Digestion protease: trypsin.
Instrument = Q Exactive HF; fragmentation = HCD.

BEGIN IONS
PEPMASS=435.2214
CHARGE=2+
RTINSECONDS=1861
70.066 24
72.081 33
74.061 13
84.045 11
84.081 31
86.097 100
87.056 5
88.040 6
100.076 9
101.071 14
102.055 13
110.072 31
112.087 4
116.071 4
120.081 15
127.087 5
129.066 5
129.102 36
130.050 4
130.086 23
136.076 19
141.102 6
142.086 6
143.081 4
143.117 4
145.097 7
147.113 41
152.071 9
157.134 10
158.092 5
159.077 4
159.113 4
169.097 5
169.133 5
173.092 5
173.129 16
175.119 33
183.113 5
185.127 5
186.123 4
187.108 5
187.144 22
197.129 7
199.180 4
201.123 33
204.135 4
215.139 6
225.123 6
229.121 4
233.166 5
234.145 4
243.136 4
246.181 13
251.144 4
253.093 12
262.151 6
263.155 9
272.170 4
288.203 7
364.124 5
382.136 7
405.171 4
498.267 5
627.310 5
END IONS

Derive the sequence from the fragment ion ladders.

The precursor has m/z 435.2214 and charge 2+, which gives a neutral mass of 868.428 Da.

Beginning at water plus a proton (19.018), read the y ions from the C-terminus:
y1 147.113: +128.095 = K
y2 246.181: +99.068 = V
y4 498.267: +252.086 = maybe D + H; order not shown
y5 627.310: +129.043 = E
Gap from the last y ion to MH+: 242.13 = maybe E + L/I, or K + N; order not shown

From the N-terminus, the b series, with one proton (1.007) as its origin:
b1 130.050: +129.043 = a mass that would fit E
b2 243.136: +113.086 = L/I

Reading, N- to C-terminus: {129.043}LE{252.086}VK (unresolved stretches are given as masses). Leu and Ile weigh the same, so both are written L.

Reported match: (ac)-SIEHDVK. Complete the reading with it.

129.043: (ac)-S, 129.043 by calculation
252.086: HD, 252.086 by calculation
Calculated mass 868.429 Da; observed 868.428 Da.

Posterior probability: 0.99
Fragment assignments: 86.097 Imm-L/I | 147.113 y1 | 129.102 y1-H2O | 72.081 Imm-V | 84.081 Imm-K-NH3 | 110.072 Imm-H | 130.086 y1-NH3 | 246.181 y2 | 102.055 a1 | 84.045 Imm-E-H2O | 382.136 internal EHD | 215.139 a2 | 225.123 b2-H2O | 88.040 Imm-D | 364.124 internal EHD-H2O | 627.310 y5 | 498.267 y4 | 130.050 b1 | 243.136 b2